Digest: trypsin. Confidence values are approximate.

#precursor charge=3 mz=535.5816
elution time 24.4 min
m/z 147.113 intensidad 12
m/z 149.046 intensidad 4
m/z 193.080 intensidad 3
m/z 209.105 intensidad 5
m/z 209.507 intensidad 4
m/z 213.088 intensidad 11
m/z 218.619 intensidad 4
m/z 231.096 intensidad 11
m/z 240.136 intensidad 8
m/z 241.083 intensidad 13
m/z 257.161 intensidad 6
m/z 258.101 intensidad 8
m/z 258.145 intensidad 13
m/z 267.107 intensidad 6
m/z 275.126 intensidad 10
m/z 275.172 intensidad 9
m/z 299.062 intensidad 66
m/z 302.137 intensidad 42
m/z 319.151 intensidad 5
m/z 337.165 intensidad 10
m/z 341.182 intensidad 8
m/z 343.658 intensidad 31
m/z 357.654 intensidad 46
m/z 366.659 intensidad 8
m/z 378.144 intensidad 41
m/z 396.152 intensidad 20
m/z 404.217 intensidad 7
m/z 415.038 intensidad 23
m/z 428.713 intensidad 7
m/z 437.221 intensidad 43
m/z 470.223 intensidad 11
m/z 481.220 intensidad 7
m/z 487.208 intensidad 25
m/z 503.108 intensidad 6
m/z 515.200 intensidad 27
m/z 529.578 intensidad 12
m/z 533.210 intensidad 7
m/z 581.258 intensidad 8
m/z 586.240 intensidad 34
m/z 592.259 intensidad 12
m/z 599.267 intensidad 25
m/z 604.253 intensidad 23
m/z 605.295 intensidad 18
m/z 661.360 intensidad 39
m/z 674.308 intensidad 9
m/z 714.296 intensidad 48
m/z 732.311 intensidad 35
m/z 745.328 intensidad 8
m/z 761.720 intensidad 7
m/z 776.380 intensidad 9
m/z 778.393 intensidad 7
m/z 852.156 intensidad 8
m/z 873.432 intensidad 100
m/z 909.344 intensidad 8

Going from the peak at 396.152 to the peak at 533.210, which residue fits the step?
The spacing comes out at 137.058. That corresponds to histidine (H), residue mass 137.059.

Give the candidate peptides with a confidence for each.
EEHHAQPDKEEQK
ID confidence: very strong

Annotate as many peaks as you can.
147.113 → y1+
275.172 → y2+
404.217 → y3+
661.360 → y5+
776.380 → y6+
873.432 → y7+
437.221 → y7++
605.295 → y10++
396.152 → b3+
533.210 → b4+
267.107 → b4++
604.253 → b5+
732.311 → b6+
366.659 → b6++
257.161 → y2-H2O+
258.145 → y2-NH3+
428.713 → y7-NH3++
241.083 → b2-H2O+
378.144 → b3-H2O+
515.200 → b4-H2O+
258.101 → b4-H2O++
586.240 → b5-H2O+
714.296 → b6-H2O+
357.654 → b6-H2O++
592.259 → b10-H2O++
231.096 → a2+
529.578 → precursor-H2O+++
209.105 → internal-HA
213.088 → internal-PD
275.126 → internal-HH
337.165 → internal-HAQ
341.182 → internal-PDK
470.223 → internal-PDKE
599.267 → internal-PDKEE

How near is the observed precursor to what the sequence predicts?
Referenced to the computed m/z of 535.5815, the error is +0.2 ppm.

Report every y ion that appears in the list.
y1, y2, y3, y5, y6, y7 and y10.

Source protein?
VQ motif-containing protein 11 (VQ11, Q9M8L3), residues 118 to 130; number of other genes with the same peptide: 1.